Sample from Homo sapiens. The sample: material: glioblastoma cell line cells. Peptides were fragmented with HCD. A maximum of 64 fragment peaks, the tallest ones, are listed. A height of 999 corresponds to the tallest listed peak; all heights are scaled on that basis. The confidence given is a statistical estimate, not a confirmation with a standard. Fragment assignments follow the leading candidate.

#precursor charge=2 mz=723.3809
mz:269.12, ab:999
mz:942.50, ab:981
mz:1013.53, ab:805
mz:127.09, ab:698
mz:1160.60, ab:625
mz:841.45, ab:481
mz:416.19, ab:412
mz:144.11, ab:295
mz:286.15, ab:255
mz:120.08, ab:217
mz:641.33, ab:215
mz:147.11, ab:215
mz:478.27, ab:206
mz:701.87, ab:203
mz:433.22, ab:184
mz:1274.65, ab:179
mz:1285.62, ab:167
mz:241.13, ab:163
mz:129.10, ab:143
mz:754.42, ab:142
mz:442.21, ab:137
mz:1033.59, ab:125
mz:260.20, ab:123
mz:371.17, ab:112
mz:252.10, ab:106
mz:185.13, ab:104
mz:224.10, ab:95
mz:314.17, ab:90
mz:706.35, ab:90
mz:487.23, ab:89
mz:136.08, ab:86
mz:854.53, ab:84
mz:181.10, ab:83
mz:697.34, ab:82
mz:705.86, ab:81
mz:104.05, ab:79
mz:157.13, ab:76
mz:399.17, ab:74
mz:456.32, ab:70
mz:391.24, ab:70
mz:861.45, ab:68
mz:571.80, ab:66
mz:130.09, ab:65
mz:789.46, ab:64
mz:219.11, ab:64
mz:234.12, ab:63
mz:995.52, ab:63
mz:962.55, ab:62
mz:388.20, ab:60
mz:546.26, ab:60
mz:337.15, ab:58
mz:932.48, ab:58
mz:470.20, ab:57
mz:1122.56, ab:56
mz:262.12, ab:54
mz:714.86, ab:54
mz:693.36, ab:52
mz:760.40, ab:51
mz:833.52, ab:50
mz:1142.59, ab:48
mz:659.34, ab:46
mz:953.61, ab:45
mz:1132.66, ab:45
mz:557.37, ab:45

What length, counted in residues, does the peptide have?
Its length is 12 residues.

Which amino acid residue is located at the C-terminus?
The residue is lysine (K).

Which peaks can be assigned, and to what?
104.05 → immonium M
120.08 → immonium F
129.10 → y1-H2O
130.09 → y1-NH3
136.08 → immonium Y
144.11 → a1
147.11 → y1
219.11 → int FA
234.12 → int NF-CO
260.20 → y2
262.12 → int NF
269.12 → b2-NH3
286.15 → b2
391.24 → y3
416.19 → b3-NH3
433.22 → b3
478.27 → y4
487.23 → b4-NH3
571.80 → y10-H2O^2+
641.33 → y5
714.86 → parent-NH3^2+
754.42 → y6
841.45 → y7
942.50 → y8
995.52 → y9-H2O
1013.53 → y9
1142.59 → y10-H2O
1160.60 → y10
1274.65 → y11

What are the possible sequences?
(+43.01)-KNFATSLYSMIK
Certainty: probable, 95%
Lower-ranked matches: K(+43.01)NFATSLYSMIK (outside chance, 5%)
The site of the modification is ambiguous.